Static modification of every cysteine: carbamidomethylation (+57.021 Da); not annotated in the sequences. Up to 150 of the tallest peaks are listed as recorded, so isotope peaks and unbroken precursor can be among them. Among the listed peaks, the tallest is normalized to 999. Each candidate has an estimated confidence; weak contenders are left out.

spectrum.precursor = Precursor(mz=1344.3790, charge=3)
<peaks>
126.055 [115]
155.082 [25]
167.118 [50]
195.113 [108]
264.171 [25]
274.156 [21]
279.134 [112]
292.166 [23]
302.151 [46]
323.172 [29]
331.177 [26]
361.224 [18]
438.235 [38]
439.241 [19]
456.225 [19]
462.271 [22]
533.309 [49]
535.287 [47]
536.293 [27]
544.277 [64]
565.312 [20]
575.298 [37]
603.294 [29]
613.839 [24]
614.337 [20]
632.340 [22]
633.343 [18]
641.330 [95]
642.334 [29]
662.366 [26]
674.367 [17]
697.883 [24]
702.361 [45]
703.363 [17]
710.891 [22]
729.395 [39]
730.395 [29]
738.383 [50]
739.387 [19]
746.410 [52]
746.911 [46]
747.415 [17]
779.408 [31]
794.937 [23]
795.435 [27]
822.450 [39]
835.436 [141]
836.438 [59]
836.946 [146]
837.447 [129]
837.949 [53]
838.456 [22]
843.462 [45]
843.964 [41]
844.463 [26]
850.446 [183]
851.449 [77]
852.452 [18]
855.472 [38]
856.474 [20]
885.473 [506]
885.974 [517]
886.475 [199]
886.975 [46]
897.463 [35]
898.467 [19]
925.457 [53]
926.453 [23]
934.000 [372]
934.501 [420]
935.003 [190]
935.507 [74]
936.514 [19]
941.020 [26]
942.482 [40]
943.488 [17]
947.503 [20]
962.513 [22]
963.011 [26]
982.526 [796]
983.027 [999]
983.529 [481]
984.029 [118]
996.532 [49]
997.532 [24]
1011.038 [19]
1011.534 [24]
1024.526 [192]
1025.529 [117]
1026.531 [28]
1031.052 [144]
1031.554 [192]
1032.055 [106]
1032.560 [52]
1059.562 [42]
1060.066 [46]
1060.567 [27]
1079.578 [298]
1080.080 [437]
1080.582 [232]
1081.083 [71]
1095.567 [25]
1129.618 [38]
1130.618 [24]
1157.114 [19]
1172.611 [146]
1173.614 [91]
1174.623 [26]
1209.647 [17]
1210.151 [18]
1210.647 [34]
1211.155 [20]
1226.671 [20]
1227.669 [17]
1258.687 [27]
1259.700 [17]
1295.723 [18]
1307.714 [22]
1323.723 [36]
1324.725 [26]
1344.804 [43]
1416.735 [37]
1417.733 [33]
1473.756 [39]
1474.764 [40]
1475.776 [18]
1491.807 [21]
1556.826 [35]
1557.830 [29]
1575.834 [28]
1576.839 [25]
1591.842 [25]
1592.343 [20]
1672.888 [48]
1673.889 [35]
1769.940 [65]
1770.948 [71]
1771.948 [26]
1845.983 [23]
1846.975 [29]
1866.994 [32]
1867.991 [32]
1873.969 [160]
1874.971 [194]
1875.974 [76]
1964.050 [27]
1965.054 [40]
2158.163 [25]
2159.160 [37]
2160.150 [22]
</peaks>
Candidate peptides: {"GPYPPGPLAPPQPFGPGFVPPPPPPPYGPGRIPPPPPAPY": "99%"}
Modifications: none
Molecular formula: C201H280N44O45
Calculated monoisotopic mass: 4030.0974 Da
Precursor error: +4.4 ppm
Share of listed intensity explained: 79%
Cleavages seen: 20 of 39
Source protein: Submaxillary gland androgen-regulated protein 3B (SMR3B, P02814)
Position in protein: 28-67
Order not shown by the fragments: G1-P2, Y3-L8, P11-Q12, P13-F14, P16-V19, P26-G28, P29-I32, P36-A38, P39-Y40
Interpreted peaks: 983.027 (y(19)^2 M+1), 982.526 (y(19)^2), 885.974 (y(17)^2 M+1), 885.473 (y(17)^2), 983.529 (y(19)^2 M+2), 1080.080 (y(21)^2 M+1), 934.501 (y(18)^2 M+1), 934.000 (y(18)^2), 1079.578 (y(21)^2), 1080.582 (y(21)^2 M+2), 886.475 (y(17)^2 M+2), 1874.971 (b(19) M+1), 1031.554 (y(20)^2 M+1), 935.003 (y(18)^2 M+2), 850.446 (b(9)), 1873.969 (b(19)), 836.946 (y(16)^2), 1172.611 (b(12)), 1031.052 (y(20)^2), 835.436 (y(8)), 837.447 (y(16)^2 M+1), 984.029 (y(19)^2 M+3), 279.134 (y(2)), 195.113 (int PP), 1032.055 (y(20)^2 M+2), 641.330 (y(6)), 1173.614 (b(12) M+1), 851.449 (b(9) M+1), 1875.974 (b(19) M+2), 935.507 (y(18)^2 M+3), 1770.948 (y(17) M+1), 1081.083 (y(21)^2 M+3), 1769.940 (y(17)), 544.277 (y(5)), 836.438 (y(8) M+1), 837.949 (y(16)^2 M+2), 1032.560 (y(20)^2 M+3), 738.383 (y(7)), 167.118 (int PP-CO), 533.309 (int PPGPLA), 1672.888 (y(16)), 302.151 (int PFG), 886.975 (y(17)^2 M+3), 1965.054 (y(19) M+1), 1474.764 (b(15) M+1), 1473.756 (b(15)), 822.450 (a(9)), 1416.735 (b(14)), 2159.160 (y(21) M+1), 1673.889 (y(16) M+1), 1417.733 (b(14) M+1), 1866.994 (y(18)), 1867.991 (y(18) M+1), 779.408 (b(8)), 323.172 (int PPQ), 642.334 (y(6) M+1), 603.294 (int PFGPGF), 1575.834 (y(15)), 1964.050 (y(19)), 1258.687 (y(12)), 1771.948 (y(17) M+2), 1174.623 (b(12) M+2), 1576.839 (y(15) M+1), 155.082 (b(2)), 2158.163 (y(21)), 292.166 (int PPP), 2160.150 (y(21) M+2), 838.456 (y(16)^2 M+3), 462.271 (int PPGPL), 947.503 (b(10)), 456.225 (int PFGPG), 739.387 (y(7) M+1), 852.452 (b(9) M+2), 1475.776 (b(15) M+2), 1259.700 (y(12) M+1)

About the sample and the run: Biological source: Homo sapiens. Conditions of this sample: material: stimulated saliva; extract: LysC and trypsin digest; method: nano-LC C18 reversed phase, Q Exactive HF, top12 DDA HCD. Fragmentation method: HCD.